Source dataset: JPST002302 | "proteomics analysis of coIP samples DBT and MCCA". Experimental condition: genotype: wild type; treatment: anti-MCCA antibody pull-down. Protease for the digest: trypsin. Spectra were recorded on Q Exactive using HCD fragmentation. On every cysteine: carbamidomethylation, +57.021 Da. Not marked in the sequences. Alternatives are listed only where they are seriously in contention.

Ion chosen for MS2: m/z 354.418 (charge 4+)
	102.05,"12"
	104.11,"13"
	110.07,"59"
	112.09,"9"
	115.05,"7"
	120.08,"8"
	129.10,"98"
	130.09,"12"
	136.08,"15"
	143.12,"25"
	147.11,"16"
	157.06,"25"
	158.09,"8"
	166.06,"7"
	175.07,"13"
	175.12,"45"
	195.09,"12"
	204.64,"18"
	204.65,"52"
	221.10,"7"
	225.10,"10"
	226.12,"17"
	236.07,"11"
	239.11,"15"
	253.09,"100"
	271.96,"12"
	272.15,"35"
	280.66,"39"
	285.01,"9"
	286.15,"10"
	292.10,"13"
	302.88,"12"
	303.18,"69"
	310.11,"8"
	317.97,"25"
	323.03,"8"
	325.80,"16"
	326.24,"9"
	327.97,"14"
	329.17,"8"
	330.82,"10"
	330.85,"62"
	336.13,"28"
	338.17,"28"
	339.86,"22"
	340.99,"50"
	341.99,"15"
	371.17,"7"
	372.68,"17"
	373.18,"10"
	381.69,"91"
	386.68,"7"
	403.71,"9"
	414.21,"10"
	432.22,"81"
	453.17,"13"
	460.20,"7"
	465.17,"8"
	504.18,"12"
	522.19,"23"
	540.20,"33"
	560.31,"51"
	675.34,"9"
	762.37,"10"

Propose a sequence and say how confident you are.
1. DHTEGLSDKEQR (prob. 99%)

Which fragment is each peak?
- 175.12: y1
- 303.18: y2
- 432.22: y3
- 560.31: y4
- 280.66: y4^2+
- 675.34: y5
- 338.17: y5^2+
- 762.37: y6
- 381.69: y6^2+
- 253.09: b2
- 540.20: b5
- 158.09: y1-NH3
- 286.15: y2-NH3
- 414.21: y3-H2O
- 272.15: y4-NH3^2+
- 329.17: y5-H2O^2+
- 372.68: y6-H2O^2+
- 373.18: y6-NH3^2+
- 336.13: b3-H2O
- 465.17: b4-H2O
- 522.19: b5-H2O
- 225.10: a2
- 221.10: HT-H2O internal
- 239.11: HT internal
- 460.20: SDKE internal
- 102.05: imm E
- 110.07: imm H
- 112.09: imm R-NH3